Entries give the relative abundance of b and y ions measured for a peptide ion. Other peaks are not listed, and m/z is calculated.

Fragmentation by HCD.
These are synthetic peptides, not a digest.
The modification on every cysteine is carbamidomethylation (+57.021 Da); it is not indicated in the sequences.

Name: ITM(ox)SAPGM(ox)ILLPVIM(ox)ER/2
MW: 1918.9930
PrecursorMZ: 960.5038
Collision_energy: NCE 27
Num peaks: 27
175.12 40 y1
215.14 20 b2
304.16 30 y2
362.17 70 b3
449.21 100 b4
451.20 110 y3
520.24 250 b5
564.28 90 y4
617.30 20 b6
663.35 20 y5
700.89 420 y12(2+)
736.40 90 y13(2+)
760.40 959 y6
821.35 40 b8
853.44 30 y15(2+)
873.49 280 y7
903.96 10 y16(2+)
934.44 50 b9
986.57 230 y8
1047.52 60 b10
1099.65 110 y9
1160.61 60 b11
1246.69 20 y10
1303.71 40 y11
1400.76 999 y12
1471.80 50 y13
1558.83 50 y14

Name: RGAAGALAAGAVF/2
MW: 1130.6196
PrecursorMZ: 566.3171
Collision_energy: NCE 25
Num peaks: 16
166.09 110 y1
265.15 230 y2
299.18 40 b7(2+)
334.70 70 b8(2+)
370.21 210 b9(2+)
393.21 10 y4
398.72 999 b10(2+)
434.24 759 b11(2+)
464.25 20 y5
483.78 110 b12(2+)
597.35 50 b7
668.38 110 b8
739.42 80 b9
796.44 200 b10
867.48 879 b11
966.55 90 b12

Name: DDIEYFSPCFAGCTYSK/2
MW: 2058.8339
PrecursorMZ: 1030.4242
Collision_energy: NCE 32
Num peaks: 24
147.11 50 y1
231.06 150 b2
234.14 120 y2
344.15 500 b3
397.21 100 y3
473.19 480 b4
498.26 100 y4
547.23 20 y9(2+)
595.75 90 y10(2+)
636.25 150 b5
639.27 20 y11(2+)
658.29 110 y5
715.31 430 y6
783.32 40 b6
786.35 260 y7
870.35 20 b7
915.40 20 y15(2+)
933.41 170 y8
1093.44 110 y9
1190.50 999 y10
1277.53 629 y11
1424.60 270 y12
1587.66 100 y13
1716.70 20 y14

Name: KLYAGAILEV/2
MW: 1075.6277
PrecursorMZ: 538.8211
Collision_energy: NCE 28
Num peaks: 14
118.09 270 y1
242.19 20 b2
247.13 140 y2
359.22 30 b7(2+)
360.21 60 y3
405.25 20 b3
473.30 20 y4
480.28 20 b9(2+)
533.31 20 b5
604.35 320 b6
672.39 20 y7
717.43 999 b7
830.51 729 b8
959.56 430 b9

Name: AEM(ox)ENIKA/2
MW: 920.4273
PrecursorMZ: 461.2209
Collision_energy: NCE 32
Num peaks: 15
201.09 719 b2
218.15 799 y2
331.23 170 y3
348.12 150 b3
361.18 120 y6(2+)
416.70 30 b7(2+)
425.70 70 y7(2+)
445.28 220 y4
477.16 60 b4
574.32 390 y5
591.21 150 b5
704.29 110 b6
721.35 999 y6
832.39 90 b7
850.40 150 y7

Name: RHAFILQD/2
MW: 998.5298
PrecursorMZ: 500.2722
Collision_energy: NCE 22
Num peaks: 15
134.04 20 y1
262.10 410 y2
294.17 40 b2
313.18 60 b5(2+)
365.20 60 b3
369.72 190 b6(2+)
375.19 190 y3
433.75 999 b7(2+)
488.27 50 y4
512.27 130 b4
625.36 420 b5
635.34 30 y5
706.38 20 y6
738.44 490 b6
866.50 20 b7

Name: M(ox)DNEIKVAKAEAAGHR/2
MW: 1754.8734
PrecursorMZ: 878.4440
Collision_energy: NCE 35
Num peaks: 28
175.12 270 y1
263.07 230 b2
312.18 40 y2
369.20 80 y3
377.11 210 b3
440.24 100 y4
455.75 20 y9(2+)
505.28 20 y10(2+)
506.16 639 b4
511.27 290 y5
569.33 140 y11(2+)
619.24 110 b5
625.87 100 y12(2+)
640.32 160 y6
690.39 30 y13(2+)
694.35 30 b13(2+)
711.35 420 y7
747.41 180 y14(2+)
804.93 50 y15(2+)
839.45 420 y8
910.49 999 y9
917.44 20 b8
1009.55 759 y10
1137.65 639 y11
1250.73 160 y12
1379.78 30 y13
1387.69 10 b13
1493.82 10 y14

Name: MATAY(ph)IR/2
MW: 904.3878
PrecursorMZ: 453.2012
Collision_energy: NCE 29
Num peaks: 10
175.12 70 y1
203.08 190 b2
288.20 50 y2
301.64 10 y4(2+)
304.13 40 b3
352.16 60 y5(2+)
531.23 230 y3
602.27 360 y4
703.32 999 y5
774.35 430 y6

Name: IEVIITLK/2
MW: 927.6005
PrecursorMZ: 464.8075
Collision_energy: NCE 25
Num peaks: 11
147.11 20 y1
243.13 589 b2
260.20 20 y2
342.20 80 b3
343.74 20 y6(2+)
361.24 80 y3
455.29 20 b4
474.33 110 y4
587.41 250 y5
686.48 999 y6
815.52 440 y7

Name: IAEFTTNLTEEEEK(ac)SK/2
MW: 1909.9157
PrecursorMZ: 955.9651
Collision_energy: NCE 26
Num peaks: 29
147.11 40 y1
185.13 280 b2
234.14 140 y2
314.17 370 b3
404.25 160 y3
461.24 100 b4
533.29 150 y4
562.29 60 b5
662.34 140 y5
663.33 30 b6
675.33 20 y11(2+)
725.85 30 y12(2+)
777.38 90 b7
791.38 240 y6
799.38 80 y13(2+)
863.90 40 y14(2+)
890.46 160 b8
899.42 20 y15(2+)
920.42 320 y7
991.51 20 b9
1021.47 999 y8
1134.55 400 y9
1248.60 509 y10
1249.59 90 b11
1349.64 569 y11
1450.69 480 y12
1597.76 200 y13
1726.80 40 y14
1797.84 10 y15

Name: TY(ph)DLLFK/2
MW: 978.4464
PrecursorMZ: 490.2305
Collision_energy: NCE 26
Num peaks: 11
147.11 759 y1
294.18 999 y2
345.08 490 b2
407.27 380 y3
460.11 679 b3
520.35 240 y4
573.20 829 b4
635.38 899 y5
686.28 310 b5
833.35 50 b6
878.41 819 y6